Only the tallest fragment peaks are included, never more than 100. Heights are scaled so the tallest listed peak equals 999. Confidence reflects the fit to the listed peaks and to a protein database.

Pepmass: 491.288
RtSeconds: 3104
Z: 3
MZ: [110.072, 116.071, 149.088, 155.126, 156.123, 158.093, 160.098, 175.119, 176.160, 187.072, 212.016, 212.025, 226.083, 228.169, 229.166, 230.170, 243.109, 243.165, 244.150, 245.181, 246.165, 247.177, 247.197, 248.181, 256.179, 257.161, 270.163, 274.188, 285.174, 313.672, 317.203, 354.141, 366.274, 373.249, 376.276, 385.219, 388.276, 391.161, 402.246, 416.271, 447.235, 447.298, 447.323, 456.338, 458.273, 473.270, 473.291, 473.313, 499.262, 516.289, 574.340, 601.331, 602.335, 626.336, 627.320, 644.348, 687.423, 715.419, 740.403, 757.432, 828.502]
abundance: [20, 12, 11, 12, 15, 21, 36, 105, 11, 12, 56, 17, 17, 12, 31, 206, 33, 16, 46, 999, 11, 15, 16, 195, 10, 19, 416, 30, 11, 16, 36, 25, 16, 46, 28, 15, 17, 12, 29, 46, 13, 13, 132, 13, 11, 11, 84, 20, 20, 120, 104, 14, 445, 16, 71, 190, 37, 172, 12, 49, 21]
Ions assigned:
158.093 → y1-17
175.119 → y1
230.170 → intact tag
256.179 → y2-18
257.161 → y2-17
274.188 → y2
317.203 → b1
385.219 → y3-17
388.276 → a2
402.246 → y3
416.271 → b2
473.291 → b3
499.262 → y4-17
516.289 → y4
574.340 → a4
602.335 → b4
627.320 → y5-17
644.348 → y5
687.423 → a5
715.419 → b5
740.403 → y6-17
757.432 → y6
828.502 → b6
Putative peptide: [TMT6plex]-SVGELLQNQVR [secure, 99%]
Calculated monoisotopic mass: 1470.8357 Da | Share of listed intensity explained: 44% | Bonds covered: 10 of 10

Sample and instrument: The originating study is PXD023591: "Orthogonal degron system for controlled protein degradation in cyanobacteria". Source organism: Synechococcus elongatus PCC 7942 = FACHB-805. The sample: strain: PCC 7942; method: TMT labelling, nanoLC-MS/MS Q Exactive HF-X, HCD DDA; mixed conditions: uninduced, 2 h induced, 4 h induced degron system (3 replicates each). The digesting enzyme was trypsin.